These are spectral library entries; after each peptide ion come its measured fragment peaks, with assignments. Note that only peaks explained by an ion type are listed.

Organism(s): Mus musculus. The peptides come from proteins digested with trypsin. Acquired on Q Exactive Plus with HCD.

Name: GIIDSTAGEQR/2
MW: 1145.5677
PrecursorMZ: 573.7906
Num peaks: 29
84.0448 2 immonium E-H2O
86.0967 100 immonium L/I
101.0712 2 immonium Q
102.0551 3 immonium E
143.1175 63 a(2)
171.1123 29 b(2)
175.1185 10 y(1)
189.0864 1 int ST
201.1227 18 int ID-CO
203.0656 2 int DS
229.1174 24 int ID
258.1082 2 int EQ
284.1957 5 b(3)
286.1507 5 y(2)-NH3
303.1764 20 y(2)
316.1497 3 int IDS
399.2250 2 b(4)
432.2205 3 y(3)
472.2154 2 y(4)-NH3
489.2400 26 y(4)
543.2548 2 y(5)-NH3
560.2769 28 y(5)
661.3248 21 y(6)
730.3421 2 y(7)-H2O
748.3552 57 y(7)
845.3702 9 y(8)-H2O
863.3818 78 y(8)
958.4557 3 y(9)-H2O
976.4661 27 y(9)
Conf.: very high, 99%

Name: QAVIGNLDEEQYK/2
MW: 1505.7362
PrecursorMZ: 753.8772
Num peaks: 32
129.1021 20 y(1)-H2O
130.0861 9 y(1)-NH3
136.0755 10 immonium Y
147.1124 15 y(1)
172.1077 28 a(2)
182.0921 35 b(2)-H2O
183.0754 9 b(2)-NH3
200.1024 54 b(2)
271.1757 7 a(3)
281.1601 28 b(3)-H2O
282.1426 22 b(3)-NH3
285.1552 17 int IGN
299.1706 80 b(3)
310.1751 17 y(2)
394.2454 8 b(4)-H2O
395.2268 7 b(4)-NH3
420.2245 7 y(3)-H2O
421.2086 10 y(3)-NH3
438.2343 13 y(3)
549.2663 5 y(4)-H2O
567.2747 16 y(4)
696.3171 23 y(5)
744.8690 30 p-H2O++
811.3439 31 y(6)
924.4280 19 y(7)
1038.4718 18 y(8)
1051.5026 9 b(10)-H2O
1078.4664 13 y(9)-NH3
1095.4917 100 y(9)
1179.5648 8 b(11)-H2O
1208.5767 56 y(10)
1307.6448 24 y(11)
Conf.: very high, 99%

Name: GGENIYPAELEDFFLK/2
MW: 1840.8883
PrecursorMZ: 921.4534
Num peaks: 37
129.1022 7 y(1)-H2O
130.0863 4 y(1)-NH3
136.0755 13 immonium Y
147.1127 7 y(1)
169.0969 6 int PA
187.0713 7 int GE
200.1389 11 int NI-CO
216.0974 4 a(3)
226.0817 7 b(3)-H2O
228.1339 11 int NI
244.0922 21 b(3)
260.1968 6 y(2)
298.1394 10 int PAE
301.1137 7 int GEN
341.1078 7 b(4)-NH3
358.1341 22 b(4)
391.1967 4 int NIY
407.2653 7 y(3)
411.2238 8 int PAEL
443.2252 18 a(5)
454.1924 19 b(5)-NH3
471.2193 21 b(5)
540.2682 9 int PAELE
554.3338 15 y(4)
604.8129 4 y(10)++
606.2863 10 a(6)
617.2554 8 b(6)-NH3
634.2809 12 b(6)
655.2927 16 int PAELED
669.3605 11 y(5)
798.4021 7 y(6)
911.4883 10 y(7)
1040.5265 6 y(8)
1111.5651 9 y(9)
1190.6149 4 y(10)-H2O
1208.6180 100 y(10)
1371.6825 38 y(11)
Conf.: very high, 99%